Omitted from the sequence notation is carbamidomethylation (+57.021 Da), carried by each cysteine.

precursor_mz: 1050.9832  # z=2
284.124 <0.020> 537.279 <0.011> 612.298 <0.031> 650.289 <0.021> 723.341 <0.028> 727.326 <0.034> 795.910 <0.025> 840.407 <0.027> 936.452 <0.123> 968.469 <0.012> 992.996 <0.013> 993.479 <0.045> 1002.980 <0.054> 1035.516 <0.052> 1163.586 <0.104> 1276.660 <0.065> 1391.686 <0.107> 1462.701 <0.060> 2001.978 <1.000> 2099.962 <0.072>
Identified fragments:
y4 537.279
y6 723.341
y9 936.452
y10 1035.516
y11 1163.586
y12 1276.660
y13 1391.686
y14 1462.701
y15++ 795.910
y18++ 993.479
b3-H3PO4 284.124
b6-H3PO4 612.298
b7-H3PO4 727.326
b8-H3PO4 840.407
b9-H3PO4 968.469
Candidate: DS[Phospho]VEKADIQVGGVGESQFR, probability 0.99
Modified residues: phosphorylation on S2; Theoretical neutral mass: 2099.9525 Da; Mass error: -0.3 ppm; Bond coverage: 10 of 18; Protein match: Synaptic vesicle glycoprotein 2A (LOC113059270, A0A6P6LIS6); Position in protein: 106-124; Precursor neutral mass: 2099.952 Da; Specificity: one end was not made by the enzyme; Order not fixed by the main ion series: S2-E4, G11-V13, G14-E15, S16-R19

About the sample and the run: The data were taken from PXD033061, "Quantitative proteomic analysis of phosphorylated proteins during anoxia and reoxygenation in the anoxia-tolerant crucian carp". Sample organism: Carassius carassius. Conditions of this sample: material: brain; extract: phosphopeptides (TiO2 enrichment). Proteolysis: trypsin. The instrument in this experiment was Q Exactive.